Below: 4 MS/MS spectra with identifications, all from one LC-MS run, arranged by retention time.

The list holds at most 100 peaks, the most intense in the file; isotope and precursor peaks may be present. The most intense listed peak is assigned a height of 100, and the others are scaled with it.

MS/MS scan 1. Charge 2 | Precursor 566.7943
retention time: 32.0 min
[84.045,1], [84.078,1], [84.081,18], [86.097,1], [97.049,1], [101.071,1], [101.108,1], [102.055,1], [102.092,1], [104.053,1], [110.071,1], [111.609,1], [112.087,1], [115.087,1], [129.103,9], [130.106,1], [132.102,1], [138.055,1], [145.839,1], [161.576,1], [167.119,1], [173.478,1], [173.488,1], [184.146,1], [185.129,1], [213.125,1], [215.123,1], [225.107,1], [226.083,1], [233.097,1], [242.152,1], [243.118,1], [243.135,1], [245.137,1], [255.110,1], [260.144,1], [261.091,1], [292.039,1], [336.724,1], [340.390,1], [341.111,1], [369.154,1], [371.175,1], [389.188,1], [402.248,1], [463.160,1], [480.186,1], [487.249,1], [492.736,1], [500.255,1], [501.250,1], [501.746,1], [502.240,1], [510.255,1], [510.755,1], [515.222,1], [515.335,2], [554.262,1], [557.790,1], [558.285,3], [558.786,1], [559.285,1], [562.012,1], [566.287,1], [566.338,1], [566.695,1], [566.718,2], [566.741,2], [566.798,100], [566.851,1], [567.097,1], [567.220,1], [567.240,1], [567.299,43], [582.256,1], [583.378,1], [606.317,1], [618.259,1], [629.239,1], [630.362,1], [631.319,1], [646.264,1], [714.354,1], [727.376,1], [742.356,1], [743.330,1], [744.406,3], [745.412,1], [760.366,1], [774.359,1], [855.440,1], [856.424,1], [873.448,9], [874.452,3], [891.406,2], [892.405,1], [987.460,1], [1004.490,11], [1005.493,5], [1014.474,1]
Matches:
- KMENDRVQL, probability 99%
Fragment annotation: 84.045 E-18 immonium, 84.081 K-17 immonium, 86.097 L/I immonium, 101.071 Q immonium, 101.108 a1, 102.055 E immonium, 104.053 M immonium, 112.087 R-17 immonium, 132.102 y1, 233.097 int(ME-28), 242.152 y2-18, 243.118 b2-17, 243.135 y2-17, 260.144 b2, 261.091 int(ME), 371.175 b3-18, 389.188 b3, 492.736 b8-17^2, 501.250 b8^2, 515.222 int(ENDR), 515.335 y4, 557.790 p-18^2, 558.285 p-17^2, 558.786 p-17^2 M+1, 559.285 p-17^2 M+2, 566.798 p^2, 618.259 b5, 630.362 y5, 727.376 y6-17, 744.406 y6, 745.412 y6 M+1, 774.359 b6, 855.440 y7-18, 856.424 y7-17, 873.448 y7, 874.452 y7 M+1, 987.460 y8-17, 1004.490 y8, 1005.493 y8 M+1

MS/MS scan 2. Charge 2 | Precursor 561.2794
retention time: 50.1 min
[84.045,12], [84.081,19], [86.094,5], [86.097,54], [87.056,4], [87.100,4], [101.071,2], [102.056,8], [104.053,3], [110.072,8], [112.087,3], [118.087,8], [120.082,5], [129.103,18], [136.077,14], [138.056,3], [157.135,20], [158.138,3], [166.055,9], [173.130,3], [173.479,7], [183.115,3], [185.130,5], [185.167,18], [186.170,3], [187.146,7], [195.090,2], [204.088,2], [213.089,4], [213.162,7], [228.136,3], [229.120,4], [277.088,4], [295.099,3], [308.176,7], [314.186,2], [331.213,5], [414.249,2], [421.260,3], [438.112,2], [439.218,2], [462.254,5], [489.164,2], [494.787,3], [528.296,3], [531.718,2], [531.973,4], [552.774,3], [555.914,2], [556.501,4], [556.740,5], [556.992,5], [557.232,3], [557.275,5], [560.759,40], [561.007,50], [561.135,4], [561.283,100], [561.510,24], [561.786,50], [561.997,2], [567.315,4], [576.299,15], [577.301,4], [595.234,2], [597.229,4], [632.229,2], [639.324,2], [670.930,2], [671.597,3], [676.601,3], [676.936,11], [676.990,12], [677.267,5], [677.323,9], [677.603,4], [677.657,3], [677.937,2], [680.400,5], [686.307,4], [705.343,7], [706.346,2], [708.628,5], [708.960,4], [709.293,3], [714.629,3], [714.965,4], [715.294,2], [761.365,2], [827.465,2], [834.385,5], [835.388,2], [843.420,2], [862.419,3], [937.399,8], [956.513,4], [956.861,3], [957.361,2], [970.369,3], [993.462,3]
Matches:
- KMIGHIFEM(ox), probability 99%
Fragment annotation: 84.045 E-18 immonium, 84.081 K-17 immonium, 86.097 L/I immonium, 87.100 L/I immonium M+1, 102.056 E immonium, 104.053 M immonium, 110.072 H immonium, 120.082 F immonium, 166.055 y1, 277.088 y2-18, 295.099 y2, 308.176 int(IGH), 421.260 int(IGHI), 439.218 int(MIGH), 552.774 p-17^2, 561.283 p^2, 561.786 p^2 M+1, 567.315 b5, 680.400 b6, 827.465 b7, 862.419 y7, 956.513 b8, 993.462 y8

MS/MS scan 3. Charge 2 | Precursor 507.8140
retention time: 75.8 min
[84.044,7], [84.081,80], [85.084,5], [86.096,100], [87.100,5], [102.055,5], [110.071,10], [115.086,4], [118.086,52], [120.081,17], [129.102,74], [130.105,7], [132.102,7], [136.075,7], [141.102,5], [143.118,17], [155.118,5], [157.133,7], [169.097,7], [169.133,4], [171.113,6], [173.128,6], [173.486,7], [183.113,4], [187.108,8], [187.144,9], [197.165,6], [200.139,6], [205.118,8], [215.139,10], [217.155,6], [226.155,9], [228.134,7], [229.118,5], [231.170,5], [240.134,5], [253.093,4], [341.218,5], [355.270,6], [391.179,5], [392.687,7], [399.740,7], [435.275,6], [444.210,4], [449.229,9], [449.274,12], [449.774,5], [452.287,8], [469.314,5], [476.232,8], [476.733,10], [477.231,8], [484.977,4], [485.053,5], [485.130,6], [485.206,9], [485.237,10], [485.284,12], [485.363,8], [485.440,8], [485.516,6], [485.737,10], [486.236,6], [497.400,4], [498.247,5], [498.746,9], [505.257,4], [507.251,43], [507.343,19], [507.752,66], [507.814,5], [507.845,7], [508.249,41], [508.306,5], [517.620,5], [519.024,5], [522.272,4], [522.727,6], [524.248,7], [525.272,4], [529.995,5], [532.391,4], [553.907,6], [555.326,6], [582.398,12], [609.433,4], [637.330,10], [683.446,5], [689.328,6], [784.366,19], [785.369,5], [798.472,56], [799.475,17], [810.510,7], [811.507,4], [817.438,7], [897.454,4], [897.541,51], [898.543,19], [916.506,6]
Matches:
- KILNITDVV, probability 99%
Fragment annotation: 84.081 K-17 immonium, 85.084 K-17 immonium M+1, 86.096 L/I immonium, 87.100 L/I immonium M+1, 118.086 y1, 217.155 y2, 226.155 b4-18^2, 341.218 int(ILN), 355.270 b3, 399.740 b7^2, 444.210 int(NITD), 449.274 b8^2, 449.774 b8^2 M+1, 452.287 b4-17, 469.314 b4, 507.814 p^2, 582.398 b5, 683.446 b6, 798.472 b7, 799.475 b7 M+1, 897.541 b8, 898.543 b8 M+1

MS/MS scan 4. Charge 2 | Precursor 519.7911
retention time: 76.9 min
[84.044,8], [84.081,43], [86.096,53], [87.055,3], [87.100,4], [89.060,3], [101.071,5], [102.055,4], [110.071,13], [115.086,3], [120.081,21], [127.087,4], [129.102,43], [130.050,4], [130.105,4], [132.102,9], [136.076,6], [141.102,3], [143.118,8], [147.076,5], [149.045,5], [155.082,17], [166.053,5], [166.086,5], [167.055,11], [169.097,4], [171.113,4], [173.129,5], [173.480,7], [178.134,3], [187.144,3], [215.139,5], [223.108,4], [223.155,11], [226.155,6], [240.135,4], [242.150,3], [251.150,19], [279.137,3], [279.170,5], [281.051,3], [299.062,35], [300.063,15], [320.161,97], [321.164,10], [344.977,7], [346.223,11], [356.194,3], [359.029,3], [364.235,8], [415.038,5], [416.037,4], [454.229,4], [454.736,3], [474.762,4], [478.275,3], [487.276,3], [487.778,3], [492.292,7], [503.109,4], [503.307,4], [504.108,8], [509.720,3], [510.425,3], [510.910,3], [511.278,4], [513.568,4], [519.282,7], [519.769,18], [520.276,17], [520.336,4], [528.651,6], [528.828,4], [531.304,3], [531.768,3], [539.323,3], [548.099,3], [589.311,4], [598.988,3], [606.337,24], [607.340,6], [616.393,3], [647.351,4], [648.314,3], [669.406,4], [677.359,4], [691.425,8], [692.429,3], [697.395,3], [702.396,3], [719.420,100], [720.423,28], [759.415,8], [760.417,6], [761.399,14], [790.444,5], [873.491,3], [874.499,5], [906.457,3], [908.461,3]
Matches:
- HLIQNIPGF, probability 99%
Fragment annotation: 84.044 Q-17 immonium, 86.096 L/I immonium, 87.055 N immonium, 87.100 L/I immonium M+1, 101.071 Q immonium, 110.071 H immonium, 120.081 F immonium, 127.087 int(PG-28), 155.082 int(PG), 166.086 y1, 223.108 y2, 223.155 a2, 242.150 int(IQ), 251.150 b2, 320.161 y3, 321.164 y3 M+1, 346.223 b3-18, 356.194 int(IQN), 364.235 b3, 492.292 b4, 511.278 p-17^2, 589.311 b5-17, 606.337 b5, 607.340 b5 M+1, 691.425 a6, 692.429 a6 M+1, 702.396 b6-17, 719.420 b6, 720.423 b6 M+1, 873.491 b8

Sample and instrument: Biological source: Homo sapiens. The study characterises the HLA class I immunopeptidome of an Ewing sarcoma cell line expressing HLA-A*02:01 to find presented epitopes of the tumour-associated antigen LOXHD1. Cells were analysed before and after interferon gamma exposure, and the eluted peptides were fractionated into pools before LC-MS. Sample details: run type: fraction series; strain: SK-N-MC expressing HLA-A*02:01; material: cells; health: Ewing sarcoma; treatment: interferon gamma; dose: 100 IU/mL; time: 24 h; extract: HLA class I peptides (bb7.2 immunoprecipitation); fraction: 5. No protease was added before measurement. Run on Orbitrap Fusion, fragmented with HCD.